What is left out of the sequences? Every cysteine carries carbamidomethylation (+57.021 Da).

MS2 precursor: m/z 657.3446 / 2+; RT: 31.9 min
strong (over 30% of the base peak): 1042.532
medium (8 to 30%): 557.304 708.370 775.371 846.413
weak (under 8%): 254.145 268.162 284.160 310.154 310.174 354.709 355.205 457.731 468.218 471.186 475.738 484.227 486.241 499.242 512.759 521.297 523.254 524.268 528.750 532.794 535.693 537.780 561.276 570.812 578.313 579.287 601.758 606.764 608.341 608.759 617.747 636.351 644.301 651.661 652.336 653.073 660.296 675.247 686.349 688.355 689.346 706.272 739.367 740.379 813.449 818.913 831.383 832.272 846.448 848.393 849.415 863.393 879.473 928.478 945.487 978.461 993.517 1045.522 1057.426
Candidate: GTIPVASMPGVER
Estimated confidence: very high
PTMs: none
Molecular formula: C56H96N16O18S
Calculated mass: 1312.6809 Da
Matched intensity: 64%
Cleavages seen: 6 of 12
Protein match: Delta-aminolevulinic acid dehydratase (CCNA_01409, A0A0H3C809)
Protein positions: 48-60
Organism: Caulobacter vibrioides
Ion assignments: 486.24 (internal PVASM), 512.76 (y10-H2O(2+)), 557.30 (y5), 578.31 (y11(2+)), 608.34 (b7-H2O), 775.37 (y7), 846.41 (y8), 945.49 (y9), 1042.53 (y10)

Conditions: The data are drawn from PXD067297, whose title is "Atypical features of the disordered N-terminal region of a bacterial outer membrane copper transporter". The origin of the sample is Caulobacter vibrioides NA1000. The sample: strain: NA1000; medium: PYE. Proteins were digested with trypsin. The mass spectrometer was timsTOF Pro.